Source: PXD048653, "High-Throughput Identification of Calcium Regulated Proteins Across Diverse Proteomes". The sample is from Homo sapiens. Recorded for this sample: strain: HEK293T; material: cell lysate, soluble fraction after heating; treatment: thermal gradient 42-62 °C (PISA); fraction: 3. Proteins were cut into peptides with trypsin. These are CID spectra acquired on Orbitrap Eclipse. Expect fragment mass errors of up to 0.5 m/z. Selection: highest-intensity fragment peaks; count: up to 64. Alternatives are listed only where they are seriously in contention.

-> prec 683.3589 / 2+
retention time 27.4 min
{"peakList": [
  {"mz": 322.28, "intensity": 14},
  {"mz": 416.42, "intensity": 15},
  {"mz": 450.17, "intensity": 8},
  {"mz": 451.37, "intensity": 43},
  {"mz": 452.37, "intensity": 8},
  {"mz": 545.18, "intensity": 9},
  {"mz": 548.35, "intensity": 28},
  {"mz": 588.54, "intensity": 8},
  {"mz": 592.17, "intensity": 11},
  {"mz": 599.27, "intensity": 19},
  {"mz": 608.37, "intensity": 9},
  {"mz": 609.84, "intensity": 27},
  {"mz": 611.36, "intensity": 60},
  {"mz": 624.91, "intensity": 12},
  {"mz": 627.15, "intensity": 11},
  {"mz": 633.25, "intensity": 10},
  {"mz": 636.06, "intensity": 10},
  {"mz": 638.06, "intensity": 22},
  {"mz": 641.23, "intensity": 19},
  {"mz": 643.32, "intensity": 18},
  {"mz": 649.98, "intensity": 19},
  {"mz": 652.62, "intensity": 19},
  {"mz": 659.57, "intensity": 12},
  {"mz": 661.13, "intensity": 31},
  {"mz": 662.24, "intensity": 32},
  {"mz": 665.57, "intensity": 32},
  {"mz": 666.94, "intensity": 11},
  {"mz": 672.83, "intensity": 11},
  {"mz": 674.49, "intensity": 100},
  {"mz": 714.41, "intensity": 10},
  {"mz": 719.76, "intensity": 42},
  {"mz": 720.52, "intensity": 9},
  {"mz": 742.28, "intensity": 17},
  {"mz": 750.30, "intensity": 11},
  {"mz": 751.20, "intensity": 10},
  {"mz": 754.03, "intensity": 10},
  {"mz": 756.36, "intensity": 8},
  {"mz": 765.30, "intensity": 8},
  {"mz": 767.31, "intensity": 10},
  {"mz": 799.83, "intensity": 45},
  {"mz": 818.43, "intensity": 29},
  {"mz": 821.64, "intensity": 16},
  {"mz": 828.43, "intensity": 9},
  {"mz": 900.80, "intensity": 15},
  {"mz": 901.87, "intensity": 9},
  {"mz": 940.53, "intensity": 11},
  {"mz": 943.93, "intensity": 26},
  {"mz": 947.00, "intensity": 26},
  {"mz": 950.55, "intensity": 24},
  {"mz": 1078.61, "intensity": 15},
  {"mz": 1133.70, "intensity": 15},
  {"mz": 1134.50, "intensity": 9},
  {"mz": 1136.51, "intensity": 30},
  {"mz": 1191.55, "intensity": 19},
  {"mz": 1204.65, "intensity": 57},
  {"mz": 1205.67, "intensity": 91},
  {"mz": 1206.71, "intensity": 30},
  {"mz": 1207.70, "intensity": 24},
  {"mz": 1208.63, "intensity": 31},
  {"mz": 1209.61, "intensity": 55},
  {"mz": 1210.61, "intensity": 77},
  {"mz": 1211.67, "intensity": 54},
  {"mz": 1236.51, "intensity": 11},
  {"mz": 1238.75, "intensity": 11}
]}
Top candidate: (+304.21)-GGEIC(+57.02)EQLR
Confidence: very high
Error: -0.8 ppm
Matched intensity: 17%
From protein: Valine--tRNA ligase, mitochondrial (VARS2, Q5ST30)
Position in protein: 226-234
Residues whose order the peaks leave open: G1-E3, I4-C5
Ions assigned: y3 416.42, y4 545.18, b3 548.35, b4-H2O 643.32, precursor-H2O^2 674.49, y6 818.43, b6 950.55, b7 1078.61, b8 1191.55